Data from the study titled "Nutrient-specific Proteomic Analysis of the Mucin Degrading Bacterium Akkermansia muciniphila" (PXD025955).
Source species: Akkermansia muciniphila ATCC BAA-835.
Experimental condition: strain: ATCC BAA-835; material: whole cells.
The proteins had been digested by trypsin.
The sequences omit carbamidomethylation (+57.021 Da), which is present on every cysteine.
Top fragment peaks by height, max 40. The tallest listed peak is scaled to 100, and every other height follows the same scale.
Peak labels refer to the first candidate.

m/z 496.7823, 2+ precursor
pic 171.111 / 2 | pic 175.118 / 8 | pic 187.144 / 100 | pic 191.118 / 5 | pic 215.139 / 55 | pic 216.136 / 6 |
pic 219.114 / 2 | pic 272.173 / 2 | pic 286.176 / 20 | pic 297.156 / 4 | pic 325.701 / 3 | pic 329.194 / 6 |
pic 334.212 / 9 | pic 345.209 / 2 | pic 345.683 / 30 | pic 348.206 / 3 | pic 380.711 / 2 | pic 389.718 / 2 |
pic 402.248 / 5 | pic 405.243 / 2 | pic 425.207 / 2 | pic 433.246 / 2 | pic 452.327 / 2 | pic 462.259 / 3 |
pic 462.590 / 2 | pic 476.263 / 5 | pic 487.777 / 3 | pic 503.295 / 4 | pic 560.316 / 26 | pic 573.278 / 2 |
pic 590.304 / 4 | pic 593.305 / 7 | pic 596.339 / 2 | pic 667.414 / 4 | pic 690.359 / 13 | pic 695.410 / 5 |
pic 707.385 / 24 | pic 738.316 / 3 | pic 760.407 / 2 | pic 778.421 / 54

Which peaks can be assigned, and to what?
y1+ at 175.118 | a2+ at 187.144 | int. AF-CO at 191.118 | b2+ at 215.139 | int. AF at 219.114 | b3+ at 286.176 | y7-NH3++ at 345.683 | y8-H2O++ at 380.711 | y8++ at 389.718 | y4+ at 402.248 | b4+ at 433.246 | precursor-H2O++ at 487.777 | y5+ at 503.295 | y6+ at 560.316 | y7-NH3+ at 690.359 | y7+ at 707.385 | y8-H2O+ at 760.407 | y8+ at 778.421

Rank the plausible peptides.
TLAFGTGGLR, 0.99

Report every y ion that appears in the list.
y1, y4, y5, y6, y7 and y8.

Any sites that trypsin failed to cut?
Missed cleavages: none.

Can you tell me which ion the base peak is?
Identity of m/z 187.144: a2+ - the first 2 residues (TL), charge 1+, minus CO.